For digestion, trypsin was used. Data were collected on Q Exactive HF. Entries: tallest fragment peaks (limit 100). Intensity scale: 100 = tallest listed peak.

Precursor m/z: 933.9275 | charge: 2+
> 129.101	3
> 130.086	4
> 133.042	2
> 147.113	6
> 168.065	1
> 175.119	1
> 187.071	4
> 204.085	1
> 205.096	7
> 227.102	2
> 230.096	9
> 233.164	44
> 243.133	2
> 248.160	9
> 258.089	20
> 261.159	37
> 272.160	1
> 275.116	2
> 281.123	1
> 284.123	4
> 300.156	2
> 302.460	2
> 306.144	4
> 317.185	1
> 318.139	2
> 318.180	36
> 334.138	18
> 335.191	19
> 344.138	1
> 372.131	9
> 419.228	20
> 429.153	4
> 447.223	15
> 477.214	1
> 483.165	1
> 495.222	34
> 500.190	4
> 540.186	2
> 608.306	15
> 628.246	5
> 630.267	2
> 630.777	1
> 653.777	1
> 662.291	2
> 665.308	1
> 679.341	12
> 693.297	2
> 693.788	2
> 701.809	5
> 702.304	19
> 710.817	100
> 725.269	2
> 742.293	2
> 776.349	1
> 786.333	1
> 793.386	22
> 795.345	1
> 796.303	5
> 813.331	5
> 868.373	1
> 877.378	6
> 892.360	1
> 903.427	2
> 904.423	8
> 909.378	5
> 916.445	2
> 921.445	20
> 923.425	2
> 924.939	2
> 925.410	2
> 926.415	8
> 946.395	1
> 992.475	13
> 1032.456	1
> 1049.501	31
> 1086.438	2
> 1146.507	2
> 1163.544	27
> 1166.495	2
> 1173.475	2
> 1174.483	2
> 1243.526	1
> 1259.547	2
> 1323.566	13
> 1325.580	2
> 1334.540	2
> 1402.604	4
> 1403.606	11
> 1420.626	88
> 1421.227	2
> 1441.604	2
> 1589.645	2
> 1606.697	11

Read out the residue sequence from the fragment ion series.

A neutral mass of 1865.840 Da follows from the precursor at m/z 933.9275 with charge 2+.

Reading the y ions from the C-terminus, with water plus a proton (19.018) as the start:
y1 147.113: +128.095 = K
y2 248.160: +101.047 = T
y3 335.191: +87.031 = S
y4 495.222: +160.031 = C(+57.02)
y5 608.306: +113.084 = L/I
y6 679.341: +71.035 = A
y7 793.386: +114.045 = N
y8 921.445: +128.059 = Q
y9 992.475: +71.030 = A
y10 1049.501: +57.026 = G
y11 1163.544: +114.043 = N
y12 1323.566: +160.022 = C(+57.02)
y13 1420.626: +97.060 = P
y 1606.697: +186.071 = a gap that could be W, or A + D, or E + G
The gap from the last y ion to the whole peptide (MH+) is 260.15, which corresponds to a gap that could be F + L/I

The b series goes from the N-terminus, and its starting value is a proton (1.007):
b2 261.159: +260.152 = a gap that could be F + L/I
b3 318.180: +57.021 = G
b4 447.223: +129.043 = E
b 1259.547: +812.324 = a gap of unknown composition

Together the steps give <gap 260.152>GEPC(cam)NGAQNALC(cam)STK, with each open stretch written as its mass. Mass does not tell L from I, so L stands for either.

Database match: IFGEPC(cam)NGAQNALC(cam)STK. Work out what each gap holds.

260.152 = IF (calculated 260.152)
Calculated mass 1865.840 Da; observed 1865.840 Da.

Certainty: 99%
Assigned peaks:
710.817,y13++
1420.626,y13
233.164,a2
261.159,b2
318.180,b3
495.222,y4
1049.501,y10
1163.544,y11
793.386,y7
419.228,a4
258.089,int. PC(cam)
921.445,y8
702.304,y13-NH3++
335.191,y3
334.138,int. FGE
608.306,y5
447.223,b4
1323.566,y12
992.475,y9
679.341,y6
1403.606,y13-NH3
1606.697,y15
230.096,int. PC(cam)-CO
248.160,y2
372.131,int. PC(cam)N
904.423,y8-NH3
205.096,int. FG
147.113,y1
877.378,y16++
701.809,y13-H2O++
628.246,int. PC(cam)NGAQ
187.071,int. GE
1402.604,y13-H2O
429.153,int. PC(cam)NG
500.190,int. PC(cam)NGA
284.123,int. GEP
130.086,y1-NH3
129.101,y1-H2O
925.410,precursor-NH3++
662.291,y12++
1146.507,y11-NH3
903.427,y8-H2O
1259.547,b12
227.102,int. EP
133.042,imm C(cam)
653.777,y12-NH3++
868.373,y16-H2O++
477.214,y4-H2O
317.185,y3-H2O